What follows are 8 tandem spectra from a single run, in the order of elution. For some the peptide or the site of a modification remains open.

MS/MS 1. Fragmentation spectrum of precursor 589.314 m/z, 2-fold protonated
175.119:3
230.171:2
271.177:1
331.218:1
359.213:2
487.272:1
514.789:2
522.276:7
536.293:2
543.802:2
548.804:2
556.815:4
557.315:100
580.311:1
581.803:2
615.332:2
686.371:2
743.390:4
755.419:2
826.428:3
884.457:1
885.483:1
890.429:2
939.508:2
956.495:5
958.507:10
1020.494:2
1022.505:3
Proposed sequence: (+229.16)-EQQAGM(+15.99)LR - 0.90
Mods: a TMT 6/10/11-plex tag on the N-terminus and oxidation on M6; Bond coverage: 7 of 7; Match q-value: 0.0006
What each peak is:
175.119 y_1+
359.213 b_1+
487.272 b_2+
615.332 b_3+
686.371 b_4+
743.390 b_5+
890.429 b_6+
271.177 y_2-NH3+
755.419 y_7-CH4SO+
826.428 b_6-CH4SO+
939.508 b_7-CH4SO+
331.218 a_1+
557.315 precursor-CH4SO++
580.311 precursor-H2O++
230.171 tag ion

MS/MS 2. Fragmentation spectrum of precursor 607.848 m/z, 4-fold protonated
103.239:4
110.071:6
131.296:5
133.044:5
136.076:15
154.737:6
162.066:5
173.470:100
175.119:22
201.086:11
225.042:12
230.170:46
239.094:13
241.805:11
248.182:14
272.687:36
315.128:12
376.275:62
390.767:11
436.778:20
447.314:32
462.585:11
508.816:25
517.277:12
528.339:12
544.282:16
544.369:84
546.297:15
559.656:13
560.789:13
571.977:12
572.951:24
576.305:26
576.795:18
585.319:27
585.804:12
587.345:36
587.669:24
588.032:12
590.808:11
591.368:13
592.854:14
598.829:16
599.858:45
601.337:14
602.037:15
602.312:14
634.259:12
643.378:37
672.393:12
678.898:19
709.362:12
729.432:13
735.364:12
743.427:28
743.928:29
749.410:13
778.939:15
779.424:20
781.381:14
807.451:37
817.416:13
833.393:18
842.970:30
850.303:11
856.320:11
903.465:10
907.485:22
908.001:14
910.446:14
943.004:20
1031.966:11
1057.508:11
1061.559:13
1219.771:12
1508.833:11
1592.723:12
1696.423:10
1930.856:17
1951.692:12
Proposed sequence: K(+229.16)DEK(+229.16)PATQEAGAEAPAK(+229.16) - 0.50; else (+229.16)-KDEK(+229.16)PATQEAGAEAPAK(+229.16) - 0.50
Too few site-determining ions to place the modification firmly.
What each peak is for the first candidate:
376.275 y_1+
447.314 y_2+
544.369 y_3+
272.687 y_3++
678.898 b_8++
743.427 b_9++
778.939 b_10++
807.451 b_11++
842.970 b_12++
907.485 b_13++
943.004 b_14++
585.319 b_3-NH3+
230.170 tag ion
743.928 b_9++ iso1

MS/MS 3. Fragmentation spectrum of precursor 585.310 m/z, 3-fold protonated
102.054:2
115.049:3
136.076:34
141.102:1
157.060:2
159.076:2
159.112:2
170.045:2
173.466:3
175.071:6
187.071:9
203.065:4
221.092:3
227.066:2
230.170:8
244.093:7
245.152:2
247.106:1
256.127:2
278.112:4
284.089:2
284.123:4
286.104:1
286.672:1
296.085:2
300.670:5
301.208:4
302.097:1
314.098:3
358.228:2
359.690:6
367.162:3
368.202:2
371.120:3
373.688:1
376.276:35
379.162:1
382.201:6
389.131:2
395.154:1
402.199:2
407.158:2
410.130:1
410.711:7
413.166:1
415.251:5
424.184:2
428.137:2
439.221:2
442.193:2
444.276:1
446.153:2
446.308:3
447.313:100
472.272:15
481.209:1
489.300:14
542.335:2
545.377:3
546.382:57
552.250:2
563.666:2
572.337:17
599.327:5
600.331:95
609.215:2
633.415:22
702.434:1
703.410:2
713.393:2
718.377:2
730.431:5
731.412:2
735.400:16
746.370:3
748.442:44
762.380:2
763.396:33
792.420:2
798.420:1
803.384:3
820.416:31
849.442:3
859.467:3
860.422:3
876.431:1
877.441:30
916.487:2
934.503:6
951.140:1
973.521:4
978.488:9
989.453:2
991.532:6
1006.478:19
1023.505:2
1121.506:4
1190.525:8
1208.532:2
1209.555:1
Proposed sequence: (+229.16)-AGGGQYGGEN(+0.98)SVAK(+229.16) - 0.99
Mods: a TMT 6/10/11-plex tag on the N-terminus, deamidation on N10 and a TMT 6/10/11-plex tag on K14; Bond coverage: 13 of 13; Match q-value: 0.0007
What each peak is:
376.276 y_1+
447.313 y_2+
546.382 y_3+
633.415 y_4+
748.442 y_5+
934.503 y_7+
991.532 y_8+
301.208 b_1+
358.228 b_2+
415.251 b_3+
472.272 b_4+
600.331 b_5+
763.396 b_6+
820.416 b_7+
877.441 b_8+
1006.478 b_9+
1121.506 b_10+
1208.532 b_11+
730.431 y_5-H2O+
731.412 y_5-NH3+
859.467 y_6-H2O+
916.487 y_7-H2O+
973.521 y_8-H2O+
746.370 b_6-NH3+
803.384 b_7-NH3+
989.453 b_9-NH3+
1190.525 b_11-H2O+
444.276 a_4+
572.337 a_5+
735.400 a_6+
792.420 a_7+
849.442 a_8+
978.488 a_9+
115.049 internal GG
159.076 internal GE-CO
175.071 internal N(+0.98)S-CO
187.071 internal GE
203.065 internal N(+0.98)S
221.092 internal YG
244.093 internal GGE
278.112 internal YGG
284.089 internal GEN(+0.98)-H2O
302.097 internal GEN(+0.98)
389.131 internal GEN(+0.98)S
407.158 internal YGGE
102.054 imm E
136.076 imm Y
230.170 tag ion

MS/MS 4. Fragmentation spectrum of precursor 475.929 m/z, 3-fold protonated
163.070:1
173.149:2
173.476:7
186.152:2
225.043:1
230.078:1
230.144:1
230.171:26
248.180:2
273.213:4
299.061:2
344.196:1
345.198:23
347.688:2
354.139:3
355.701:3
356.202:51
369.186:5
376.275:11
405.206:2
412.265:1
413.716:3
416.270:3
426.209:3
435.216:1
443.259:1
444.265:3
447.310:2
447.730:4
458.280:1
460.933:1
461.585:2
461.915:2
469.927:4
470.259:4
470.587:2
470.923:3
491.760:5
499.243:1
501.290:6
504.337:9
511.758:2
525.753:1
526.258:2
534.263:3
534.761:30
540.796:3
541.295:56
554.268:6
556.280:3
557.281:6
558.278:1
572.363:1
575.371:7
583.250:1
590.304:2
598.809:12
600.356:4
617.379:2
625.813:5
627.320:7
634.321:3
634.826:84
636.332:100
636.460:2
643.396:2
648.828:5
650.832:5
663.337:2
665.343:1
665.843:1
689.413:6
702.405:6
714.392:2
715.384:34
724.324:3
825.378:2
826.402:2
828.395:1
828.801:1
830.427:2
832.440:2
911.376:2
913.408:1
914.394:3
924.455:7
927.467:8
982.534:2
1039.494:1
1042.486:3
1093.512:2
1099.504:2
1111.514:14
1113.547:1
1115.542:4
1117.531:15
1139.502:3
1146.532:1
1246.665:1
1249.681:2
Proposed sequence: (+229.16)-DVGVDNAGAK(+229.16) + a sodium ion in place of a proton (+21.982 Da) (site open) - 0.90
What each peak is:
376.275 y_1+
447.310 y_2+
504.337 y_3+
575.371 y_4+
689.413 y_5+
413.716 y_6++
491.760 y_8++
541.295 y_9++
345.198 b_1+
444.265 b_2+
501.290 b_3+
600.356 b_4+
405.206 y_6-NH3++
416.270 a_2+
572.363 a_4+
469.927 precursor-H2O+++
470.259 precursor-NH3+++
230.171 tag ion

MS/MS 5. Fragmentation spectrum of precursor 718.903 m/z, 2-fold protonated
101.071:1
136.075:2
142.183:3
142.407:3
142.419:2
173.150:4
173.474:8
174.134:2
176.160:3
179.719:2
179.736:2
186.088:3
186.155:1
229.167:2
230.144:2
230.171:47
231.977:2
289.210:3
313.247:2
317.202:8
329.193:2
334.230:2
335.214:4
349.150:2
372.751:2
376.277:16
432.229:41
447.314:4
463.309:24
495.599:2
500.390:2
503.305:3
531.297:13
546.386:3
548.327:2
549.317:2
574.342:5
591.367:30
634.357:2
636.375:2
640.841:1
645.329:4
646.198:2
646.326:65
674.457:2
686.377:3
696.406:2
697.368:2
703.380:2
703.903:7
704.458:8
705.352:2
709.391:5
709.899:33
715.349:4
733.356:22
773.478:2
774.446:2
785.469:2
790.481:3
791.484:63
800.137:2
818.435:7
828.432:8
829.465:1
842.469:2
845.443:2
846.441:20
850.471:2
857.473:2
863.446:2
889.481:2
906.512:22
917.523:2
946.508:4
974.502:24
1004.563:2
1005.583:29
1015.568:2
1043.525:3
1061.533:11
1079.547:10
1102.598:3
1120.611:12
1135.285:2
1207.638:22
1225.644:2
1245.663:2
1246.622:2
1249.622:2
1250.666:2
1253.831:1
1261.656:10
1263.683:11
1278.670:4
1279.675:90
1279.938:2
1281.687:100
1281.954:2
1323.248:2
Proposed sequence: (+229.16)-SDVN(+0.98)SIQSK(+229.16) - 0.99
Mods: a TMT 6/10/11-plex tag on the N-terminus, deamidation on N4 and a TMT 6/10/11-plex tag on K9; Bond coverage: 8 of 8; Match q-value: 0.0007
What each peak is:
376.277 y_1+
463.309 y_2+
591.367 y_3+
704.458 y_4+
791.484 y_5+
906.512 y_6+
1005.583 y_7+
1120.611 y_8+
317.202 b_1+
432.229 b_2+
531.297 b_3+
646.326 b_4+
733.356 b_5+
846.441 b_6+
974.502 b_7+
1061.533 b_8+
574.342 y_3-NH3+
773.478 y_5-H2O+
889.481 y_6-NH3+
1102.598 y_8-H2O+
715.349 b_5-H2O+
828.432 b_6-H2O+
1043.525 b_8-H2O+
289.210 a_1+
503.305 a_3+
946.508 a_7+
709.899 precursor-H2O++
101.071 imm Q
230.171 tag ion

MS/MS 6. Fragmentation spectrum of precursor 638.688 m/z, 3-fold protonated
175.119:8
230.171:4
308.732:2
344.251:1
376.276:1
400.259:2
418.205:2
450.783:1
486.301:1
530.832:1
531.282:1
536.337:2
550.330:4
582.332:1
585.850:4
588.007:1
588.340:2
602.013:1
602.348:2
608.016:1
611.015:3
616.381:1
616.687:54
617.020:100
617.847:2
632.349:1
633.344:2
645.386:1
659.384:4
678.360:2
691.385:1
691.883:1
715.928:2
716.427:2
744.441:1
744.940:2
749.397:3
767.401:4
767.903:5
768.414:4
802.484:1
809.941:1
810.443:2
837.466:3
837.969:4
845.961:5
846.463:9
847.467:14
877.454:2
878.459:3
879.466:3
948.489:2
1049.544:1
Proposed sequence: (+229.16)-M(+15.99)K(+229.16)ETAQAFLGADR selected as M+2 - 0.90
Mods: a TMT 6/10/11-plex tag on the N-terminus, oxidation on M1 and a TMT 6/10/11-plex tag on K2; Bond coverage: 9 of 12; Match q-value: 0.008
What each peak is:
175.119 y_1+
418.205 y_4+
531.282 y_5+
678.360 y_6+
749.397 y_7+
877.454 y_8+
948.489 y_9+
1049.544 y_10+
768.414 y_12++
582.332 b_6++
617.847 b_7++
691.385 b_8++
616.687 precursor-CH4SO+++
632.349 precursor-NH3+++
230.171 tag ion
617.020 precursor-CH4SO+++ iso1
691.883 b_8++ iso1
878.459 y_8+ iso1
879.466 y_8+ iso2

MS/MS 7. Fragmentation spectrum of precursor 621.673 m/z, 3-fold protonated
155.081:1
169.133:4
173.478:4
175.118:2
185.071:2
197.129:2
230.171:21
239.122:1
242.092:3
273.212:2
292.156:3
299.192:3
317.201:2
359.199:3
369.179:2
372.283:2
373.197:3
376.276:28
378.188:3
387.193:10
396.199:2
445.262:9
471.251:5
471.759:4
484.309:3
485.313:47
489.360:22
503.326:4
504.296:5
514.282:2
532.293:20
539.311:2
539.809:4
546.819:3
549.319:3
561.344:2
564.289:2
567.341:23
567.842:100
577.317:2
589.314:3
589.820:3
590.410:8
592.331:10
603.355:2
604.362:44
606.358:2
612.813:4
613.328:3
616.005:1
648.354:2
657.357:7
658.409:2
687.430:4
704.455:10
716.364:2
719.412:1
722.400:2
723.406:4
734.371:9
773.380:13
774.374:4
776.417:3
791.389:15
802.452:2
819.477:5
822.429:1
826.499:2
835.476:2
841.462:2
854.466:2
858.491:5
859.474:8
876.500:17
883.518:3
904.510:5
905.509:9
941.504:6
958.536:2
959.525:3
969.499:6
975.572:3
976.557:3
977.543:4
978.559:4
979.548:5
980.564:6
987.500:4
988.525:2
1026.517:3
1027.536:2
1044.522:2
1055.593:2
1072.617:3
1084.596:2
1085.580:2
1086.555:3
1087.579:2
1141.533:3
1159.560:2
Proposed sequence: (+229.16)-SQSW(+15.99)GPVGDNTLK(+229.16) - 0.90
Mods: a TMT 6/10/11-plex tag on the N-terminus, oxidation on W4 and a TMT 6/10/11-plex tag on K13; Bond coverage: 12 of 12; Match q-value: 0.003
What each peak is:
376.276 y_1+
489.360 y_2+
590.410 y_3+
704.455 y_4+
819.477 y_5+
876.500 y_6+
975.572 y_7+
1072.617 y_8+
317.201 b_1+
445.262 b_2+
532.293 b_3+
734.371 b_4+
791.389 b_5+
987.500 b_7+
1044.522 b_8+
1159.560 b_9+
687.430 y_4-NH3+
802.452 y_5-NH3+
858.491 y_6-H2O+
859.474 y_6-NH3+
958.536 y_7-NH3+
1055.593 y_8-NH3+
657.357 y_10-H2O++
514.282 b_3-H2O+
716.364 b_4-H2O+
773.380 b_5-H2O+
969.499 b_7-H2O+
1026.517 b_8-H2O+
1141.533 b_9-H2O+
504.296 a_3+
616.005 precursor-NH3+++
369.179 internal PVGD
230.171 tag ion

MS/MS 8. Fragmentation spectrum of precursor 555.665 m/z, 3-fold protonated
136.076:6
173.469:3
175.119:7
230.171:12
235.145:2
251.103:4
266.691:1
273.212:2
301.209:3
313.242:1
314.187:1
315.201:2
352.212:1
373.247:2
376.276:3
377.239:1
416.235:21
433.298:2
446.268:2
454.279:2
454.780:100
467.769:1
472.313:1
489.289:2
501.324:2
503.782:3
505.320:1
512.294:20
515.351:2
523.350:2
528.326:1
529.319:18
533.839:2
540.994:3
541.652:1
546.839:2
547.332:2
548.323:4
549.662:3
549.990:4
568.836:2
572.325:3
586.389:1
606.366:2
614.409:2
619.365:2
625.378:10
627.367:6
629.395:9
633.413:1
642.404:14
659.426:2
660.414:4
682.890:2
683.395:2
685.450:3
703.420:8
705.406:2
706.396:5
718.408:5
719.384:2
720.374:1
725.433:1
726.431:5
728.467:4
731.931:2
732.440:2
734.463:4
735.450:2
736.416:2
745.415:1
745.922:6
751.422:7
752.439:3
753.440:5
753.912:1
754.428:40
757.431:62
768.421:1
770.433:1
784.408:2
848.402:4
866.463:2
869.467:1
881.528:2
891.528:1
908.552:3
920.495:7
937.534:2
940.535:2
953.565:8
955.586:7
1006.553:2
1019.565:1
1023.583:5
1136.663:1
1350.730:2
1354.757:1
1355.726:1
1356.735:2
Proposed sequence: (+229.16)-ADIIN(+0.98)YVNK(+229.16)R - 0.99
Mods: a TMT 6/10/11-plex tag on the N-terminus, deamidation on N5 and a TMT 6/10/11-plex tag on K9; Bond coverage: 9 of 9; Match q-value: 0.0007
What each peak is:
175.119 y_1+
266.691 y_2++
373.247 y_4++
908.552 y_5+
454.780 y_5++
1023.583 y_6+
512.294 y_6++
1136.663 y_7+
568.836 y_7++
625.378 y_8++
682.890 y_9++
301.209 b_1+
416.235 b_2+
529.319 b_3+
642.404 b_4+
757.431 b_5+
920.495 b_6+
1019.565 b_7+
515.351 y_2-NH3+
629.395 y_3-NH3+
315.201 y_3-NH3++
728.467 y_4-NH3+
891.528 y_5-NH3+
446.268 y_5-NH3++
1006.553 y_6-NH3+
503.782 y_6-NH3++
273.212 a_1+
501.324 a_3+
614.409 a_4+
549.662 precursor-H2O+++
549.990 precursor-NH3+++
136.076 imm Y
230.171 tag ion
683.395 y_9++ iso1

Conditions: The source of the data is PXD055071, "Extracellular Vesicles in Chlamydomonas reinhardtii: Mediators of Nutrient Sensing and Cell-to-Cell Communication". Species: Chlamydomonas reinhardtii. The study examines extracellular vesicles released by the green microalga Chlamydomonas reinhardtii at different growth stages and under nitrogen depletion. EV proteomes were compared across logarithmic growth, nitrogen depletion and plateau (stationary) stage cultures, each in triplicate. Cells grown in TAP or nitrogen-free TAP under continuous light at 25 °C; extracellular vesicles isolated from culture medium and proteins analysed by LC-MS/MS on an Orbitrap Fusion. Experimental condition: material: extracellular vesicles from culture medium. Enzyme: trypsin. These are HCD spectra acquired on Orbitrap Fusion.